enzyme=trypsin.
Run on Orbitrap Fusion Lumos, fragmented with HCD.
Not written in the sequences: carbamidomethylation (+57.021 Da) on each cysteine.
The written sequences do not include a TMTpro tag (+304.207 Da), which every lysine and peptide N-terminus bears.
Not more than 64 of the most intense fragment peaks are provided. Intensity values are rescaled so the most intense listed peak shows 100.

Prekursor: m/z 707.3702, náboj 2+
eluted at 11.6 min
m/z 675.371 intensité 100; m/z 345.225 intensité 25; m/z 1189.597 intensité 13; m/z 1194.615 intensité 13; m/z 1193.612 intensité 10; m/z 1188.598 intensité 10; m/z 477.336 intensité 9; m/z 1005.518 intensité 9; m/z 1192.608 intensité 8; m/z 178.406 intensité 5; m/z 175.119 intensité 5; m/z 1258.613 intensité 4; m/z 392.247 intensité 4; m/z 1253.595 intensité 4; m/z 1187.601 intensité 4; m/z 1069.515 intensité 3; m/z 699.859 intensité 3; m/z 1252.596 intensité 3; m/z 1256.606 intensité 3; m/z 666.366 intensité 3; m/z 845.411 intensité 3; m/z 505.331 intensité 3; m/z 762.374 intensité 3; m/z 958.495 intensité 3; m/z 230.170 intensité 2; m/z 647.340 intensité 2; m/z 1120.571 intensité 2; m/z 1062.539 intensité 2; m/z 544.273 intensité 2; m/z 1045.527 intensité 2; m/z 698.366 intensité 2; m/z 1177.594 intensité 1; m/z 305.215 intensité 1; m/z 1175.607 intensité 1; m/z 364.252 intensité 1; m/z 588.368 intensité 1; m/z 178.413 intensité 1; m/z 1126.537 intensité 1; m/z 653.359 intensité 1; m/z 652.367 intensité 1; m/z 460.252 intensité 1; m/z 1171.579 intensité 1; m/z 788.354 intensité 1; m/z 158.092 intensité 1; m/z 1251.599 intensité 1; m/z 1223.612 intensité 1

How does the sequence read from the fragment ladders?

The precursor ion at m/z 707.3702 carries charge 2+, so its neutral mass is 1412.726 Da.

y series, reading in from the C-terminus, initial value water plus a proton (19.018):
y1 175.119: +156.101 = R
y3 345.225: +170.106 = a gap, perhaps A + V, or G + L/I
y4 460.252: +115.027 = D
y 762.374: +302.122 = residues left unassigned
Interval from the last y ion to the full peptide (MH+): 651.36 = residues left unassigned

Here is the b series, read from the N-terminus and starting from a proton (1.007):
b1 392.247: +391.240 = S with the terminal +304.21
b2 505.331: +113.084 = L/I
b3 652.367: +147.036 = M(+15.99)
b 1069.515: +417.148 = residues left unassigned
b 1126.537: +57.022 = G
The whole peptide (MH+ - H2O) lies 269.19 above the last b ion, matching a gap, perhaps L/I + R

b 1126.537 plus y 175.119 differs from the neutral mass plus two protons by 113.08 = L/I

Putting the steps together: SLM[Oxidation]<gap 302.122>DGLR. This is not a full sequence. Leu and Ile weigh the same, so both are written L.

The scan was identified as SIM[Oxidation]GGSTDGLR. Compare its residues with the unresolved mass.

The gap of 302.122 is GGST, calculated 302.123.
The peptide's calculated mass is 1412.725 Da.

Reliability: 99%
Fragment matches: y1-NH3 at 158.092, y1 at 175.119, intact tag at 305.215, y3 at 345.225, a1 at 364.252, b1 at 392.247, y4 at 460.252, a2 at 477.336, b2 at 505.331, y5-NH3 at 544.273, b3-CH4SO at 588.368, b3 at 652.367, parent-CH4SO²⁺ at 675.371, parent-H2O²⁺ at 698.366, y8 at 762.374, y9-CH4SO at 845.411, y10-CH4SO at 958.495, b8-CH4SO at 1005.518, b9-CH4SO at 1062.539, b8 at 1069.515, b9 at 1126.537